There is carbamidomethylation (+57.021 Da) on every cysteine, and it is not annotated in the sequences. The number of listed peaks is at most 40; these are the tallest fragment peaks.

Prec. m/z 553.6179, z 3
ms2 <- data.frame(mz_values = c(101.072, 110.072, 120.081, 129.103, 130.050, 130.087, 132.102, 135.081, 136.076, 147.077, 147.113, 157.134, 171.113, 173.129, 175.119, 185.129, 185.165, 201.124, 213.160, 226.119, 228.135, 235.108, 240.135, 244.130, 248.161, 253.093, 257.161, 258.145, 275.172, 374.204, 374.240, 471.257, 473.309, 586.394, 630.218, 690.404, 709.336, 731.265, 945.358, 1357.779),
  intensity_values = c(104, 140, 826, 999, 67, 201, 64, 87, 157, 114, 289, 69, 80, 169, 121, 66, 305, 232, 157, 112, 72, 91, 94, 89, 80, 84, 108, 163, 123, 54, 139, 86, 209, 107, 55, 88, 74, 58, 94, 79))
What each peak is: {"y1": 147.11, "y2": 275.17, "y3": 374.24, "y4": 473.31, "y5": 586.39, "b5": 630.22, "b6": 731.27, "b8": 945.36, "y1-18": 129.10, "y1-17": 130.09, "y2-18": 257.16, "y2-17": 258.15, "a2": 235.11, "imm. Q": 101.07, "imm. H": 110.07, "imm. F": 120.08}
Top hit: FDDHDTVDKIVVQK
ID confidence: very high
Precursor mass error: +0.4 ppm
Intensity explained: 59%
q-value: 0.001
Peptide ends: one end was not made by the enzyme
Order not shown by the fragments: F1-D5, V7-D8

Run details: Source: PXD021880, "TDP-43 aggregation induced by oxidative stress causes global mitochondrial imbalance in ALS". The sample originates from Mus musculus. enzyme=trypsin. For these measurements the instrument was Q Exactive HF. Where isotope peaks gave a fragment's charge, it was converted to its singly charged m/z.